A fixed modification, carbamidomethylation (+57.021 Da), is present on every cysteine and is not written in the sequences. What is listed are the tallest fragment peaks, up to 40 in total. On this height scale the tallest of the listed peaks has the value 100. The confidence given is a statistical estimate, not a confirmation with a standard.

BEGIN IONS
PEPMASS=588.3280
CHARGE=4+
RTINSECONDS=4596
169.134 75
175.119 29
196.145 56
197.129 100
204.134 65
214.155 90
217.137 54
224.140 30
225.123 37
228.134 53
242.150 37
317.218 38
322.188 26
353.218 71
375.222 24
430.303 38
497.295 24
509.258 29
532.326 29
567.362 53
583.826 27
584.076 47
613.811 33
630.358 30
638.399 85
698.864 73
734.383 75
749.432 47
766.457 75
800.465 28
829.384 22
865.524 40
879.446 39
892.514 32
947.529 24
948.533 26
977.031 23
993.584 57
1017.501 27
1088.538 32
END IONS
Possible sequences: {"QLGVETDRPFTLGAVQAHLLGK": "probable, 90%"}
Mods: none | Error: +1.0 ppm | Share of listed intensity explained: 61% | Cleavages seen: 10 of 21 | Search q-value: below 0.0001 | Organism: Myxococcus xanthus | Order not shown by the fragments: Q1-L2, G3-V4, E5-L12, G13-A14, G21-K22
Assignments:
* 214.155 = a2
* 638.399 = y6
* 734.383 = b14-H2O++
* 766.457 = y7
* 698.864 = b13-H2O++
* 204.134 = y2
* 993.584 = y10
* 567.362 = y5
* 228.134 = int(VQ)
* 584.076 = precursor-NH3++++
* 749.432 = y7-NH3
* 865.524 = y8
* 317.218 = y3
* 430.303 = y4
* 242.150 = b2
* 225.123 = b2-NH3
* 613.811 = b11-H2O++
* 224.140 = b2-H2O
* 583.826 = precursor-H2O++++
* 322.188 = int(AHL)
* 375.222 = y7-NH3++
* 497.295 = y10++
* 977.031 = y18++

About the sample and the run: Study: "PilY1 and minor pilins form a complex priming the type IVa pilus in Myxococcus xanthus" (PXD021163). Sample: Myxococcus xanthus DK 1622. Recorded for this sample: strain: DK1622 derivative. The peptides come from proteins digested with trypsin. Recorded on Q Exactive.